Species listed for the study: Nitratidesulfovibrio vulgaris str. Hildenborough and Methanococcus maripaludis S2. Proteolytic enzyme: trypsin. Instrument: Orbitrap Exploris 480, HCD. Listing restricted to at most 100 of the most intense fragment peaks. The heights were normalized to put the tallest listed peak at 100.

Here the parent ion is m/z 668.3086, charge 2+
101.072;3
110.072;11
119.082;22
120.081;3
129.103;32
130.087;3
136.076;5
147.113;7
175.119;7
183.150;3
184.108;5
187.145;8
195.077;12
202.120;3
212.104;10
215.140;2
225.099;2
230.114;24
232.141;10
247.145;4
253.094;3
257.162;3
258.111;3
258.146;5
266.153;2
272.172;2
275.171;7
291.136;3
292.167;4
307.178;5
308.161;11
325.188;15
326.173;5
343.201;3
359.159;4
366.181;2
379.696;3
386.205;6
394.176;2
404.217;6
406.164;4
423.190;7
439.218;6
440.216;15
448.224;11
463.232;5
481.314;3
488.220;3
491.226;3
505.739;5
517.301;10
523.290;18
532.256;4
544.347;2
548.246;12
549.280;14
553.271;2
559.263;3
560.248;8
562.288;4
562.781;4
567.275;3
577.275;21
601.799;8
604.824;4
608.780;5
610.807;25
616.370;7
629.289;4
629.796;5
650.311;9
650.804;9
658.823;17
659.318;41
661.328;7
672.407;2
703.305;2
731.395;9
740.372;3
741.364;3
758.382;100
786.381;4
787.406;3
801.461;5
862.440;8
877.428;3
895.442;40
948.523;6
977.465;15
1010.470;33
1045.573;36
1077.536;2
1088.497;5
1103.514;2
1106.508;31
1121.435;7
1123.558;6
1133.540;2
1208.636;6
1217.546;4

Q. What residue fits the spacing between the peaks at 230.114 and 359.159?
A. The gap comes to 129.045. The residue that fits is glutamate (E), residue mass 129.043.

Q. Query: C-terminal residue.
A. The residue is lysine (K).

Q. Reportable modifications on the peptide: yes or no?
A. No, there is none to report.

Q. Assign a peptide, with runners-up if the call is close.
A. TQEDMDVLEQK
Certainty: 0.90

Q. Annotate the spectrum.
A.
- Q immonium, 101.072
- y(1)-H2O, 129.103
- y(1)-NH3, 130.087
- y(1), 147.113
- a(2), 202.120
- b(2)-H2O, 212.104
- b(2), 230.114
- y(2)-H2O, 257.162
- y(2)-NH3, 258.146
- y(2), 275.171
- b(3), 359.159
- y(3)-H2O, 386.205
- y(3), 404.217
- y(4), 517.301
- y(10)-H2O^2, 608.780
- y(5), 616.370
- y(6), 731.395
- y(7), 862.440
- y(8), 977.465
- y(9)-H2O, 1088.497
- y(9), 1106.508
- y(10)-NH3, 1217.546
Likely co-fragmented peptide: KYPFEQGQVLK, 2+, precursor 668.87. Ions: b(2) 292.167, y(5) 544.347, y(6) 672.407, y(8) 948.523, y(9) 1045.573, b(9) 1077.536, y(10) 1208.636